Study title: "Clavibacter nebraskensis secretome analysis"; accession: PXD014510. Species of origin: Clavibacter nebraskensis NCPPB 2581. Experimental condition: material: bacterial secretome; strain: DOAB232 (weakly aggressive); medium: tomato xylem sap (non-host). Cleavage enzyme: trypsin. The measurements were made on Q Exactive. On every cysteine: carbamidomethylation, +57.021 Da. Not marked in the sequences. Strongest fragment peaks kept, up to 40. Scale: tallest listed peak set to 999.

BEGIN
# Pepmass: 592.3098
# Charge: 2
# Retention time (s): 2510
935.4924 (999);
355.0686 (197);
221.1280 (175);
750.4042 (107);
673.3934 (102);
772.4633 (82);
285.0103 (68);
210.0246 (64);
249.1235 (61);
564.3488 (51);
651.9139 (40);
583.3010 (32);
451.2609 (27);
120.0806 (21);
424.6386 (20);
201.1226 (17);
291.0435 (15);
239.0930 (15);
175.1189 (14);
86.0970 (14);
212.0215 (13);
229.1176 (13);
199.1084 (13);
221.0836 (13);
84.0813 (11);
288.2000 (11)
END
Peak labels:
m/z 175.1189: y1
m/z 288.2000: y2
m/z 451.2609: y3
m/z 564.3488: y4
m/z 750.4042: y6
m/z 935.4924: y8
m/z 249.1235: b2
m/z 221.1280: a2
m/z 583.3010: p-H2O^2
m/z 86.0970: imm L/I
m/z 120.0806: imm F
Sequence: TFANGELYIR
Match probability: 0.99
Calculated monoisotopic mass: 1182.6033 Da
Precursor error: +1.5 ppm
Share of listed intensity explained: 69%
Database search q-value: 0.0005
Protein: Ribose-phosphate pyrophosphokinase (prsA, A0AAI9EL61)
Organism: Clavibacter nebraskensis
Neutral mass: 1182.605 Da